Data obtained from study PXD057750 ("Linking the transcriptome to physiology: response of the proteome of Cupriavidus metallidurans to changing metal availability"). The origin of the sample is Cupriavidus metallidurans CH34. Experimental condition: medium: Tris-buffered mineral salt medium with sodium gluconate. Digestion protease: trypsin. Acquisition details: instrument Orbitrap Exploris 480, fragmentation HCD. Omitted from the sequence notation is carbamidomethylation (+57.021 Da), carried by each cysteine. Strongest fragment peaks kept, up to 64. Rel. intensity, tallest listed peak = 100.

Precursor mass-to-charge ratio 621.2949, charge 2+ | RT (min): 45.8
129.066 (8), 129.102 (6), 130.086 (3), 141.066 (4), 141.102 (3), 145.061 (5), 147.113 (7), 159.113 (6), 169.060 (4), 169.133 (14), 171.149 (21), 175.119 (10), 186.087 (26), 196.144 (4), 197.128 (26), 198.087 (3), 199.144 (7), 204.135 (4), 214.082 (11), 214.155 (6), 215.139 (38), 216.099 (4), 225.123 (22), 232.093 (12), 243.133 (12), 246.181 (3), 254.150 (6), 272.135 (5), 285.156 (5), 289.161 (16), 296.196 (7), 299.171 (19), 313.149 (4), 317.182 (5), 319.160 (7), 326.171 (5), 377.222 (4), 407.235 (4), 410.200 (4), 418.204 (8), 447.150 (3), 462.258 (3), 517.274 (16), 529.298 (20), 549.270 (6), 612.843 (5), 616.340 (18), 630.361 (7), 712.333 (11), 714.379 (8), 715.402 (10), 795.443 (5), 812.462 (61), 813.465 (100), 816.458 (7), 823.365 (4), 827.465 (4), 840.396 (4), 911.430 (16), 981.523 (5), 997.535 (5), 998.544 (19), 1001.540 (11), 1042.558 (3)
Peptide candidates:
  SGSVAQYGDMVK (0.90)
Molecular formula: C52H84N14O19S | Precursor mass error: -0.4 ppm | Explained intensity: 13% | Bond coverage: 9 of 11 | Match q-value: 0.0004 | Protein match: Leucine/isoleucine/valine transporter subunit, periplasmic-binding component of ABC superfamily (livK1, Q1LKG9) | Location: 40-51 | Precursor neutral mass: 1240.575 Da | Specificity: one end was not made by the enzyme | Residues the ladder does not order: S1-G2, G8-D9
Fragment matches: 147.113 is y1; 246.181 is y2; 377.222 is y3; 549.270 is y5; 712.333 is y6; 840.396 is y7; 911.430 is y8; 145.061 is b2; 232.093 is b3; 129.102 is y1-H2O; 130.086 is y1-NH3; 823.365 is y7-NH3; 214.082 is b3-H2O; 313.149 is b4-H2O